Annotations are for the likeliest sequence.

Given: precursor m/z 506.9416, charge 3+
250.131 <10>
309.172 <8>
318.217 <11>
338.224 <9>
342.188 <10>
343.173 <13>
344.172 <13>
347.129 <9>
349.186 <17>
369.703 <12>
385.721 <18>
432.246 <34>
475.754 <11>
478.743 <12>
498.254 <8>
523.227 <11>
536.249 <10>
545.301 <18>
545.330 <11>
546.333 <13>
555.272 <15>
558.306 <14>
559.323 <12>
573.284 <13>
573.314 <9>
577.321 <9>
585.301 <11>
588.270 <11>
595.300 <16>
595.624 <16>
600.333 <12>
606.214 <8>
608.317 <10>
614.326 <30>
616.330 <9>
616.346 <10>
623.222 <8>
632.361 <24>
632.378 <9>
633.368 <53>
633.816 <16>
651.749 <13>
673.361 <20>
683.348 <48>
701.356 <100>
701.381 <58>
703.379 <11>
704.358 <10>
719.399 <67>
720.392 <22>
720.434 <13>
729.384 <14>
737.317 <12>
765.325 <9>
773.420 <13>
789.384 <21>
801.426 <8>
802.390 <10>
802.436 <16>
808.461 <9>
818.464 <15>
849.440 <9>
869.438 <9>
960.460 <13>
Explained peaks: {"b3": 343.173, "y4": 432.246, "b10-H2O++": 478.743, "y5": 545.330, "b6": 614.326, "y6": 632.361, "a7": 673.361, "b7-H2O": 683.348, "b7": 701.356, "y7-H2O": 701.381, "y7": 719.399, "y8": 818.464}
Top hit: ARDLTGSVSSIDVAK
Match probability: 99%
Close rivals: n/a
Modified residues: none
Calculated mass: 1517.8049 Da
Precursor mass error: -1.3 ppm
Share of listed intensity explained: 40%
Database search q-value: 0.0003
Neutral mass: 1517.803 Da
Residues the ladder does not order: A1-D3, L4-G6, D12-K15

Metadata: Species sampled: Flavobacterium johnsoniae. Experimental condition: medium: CYE medium. The digest was prepared with trypsin. Tandem mass spectra were obtained on timsTOF Pro.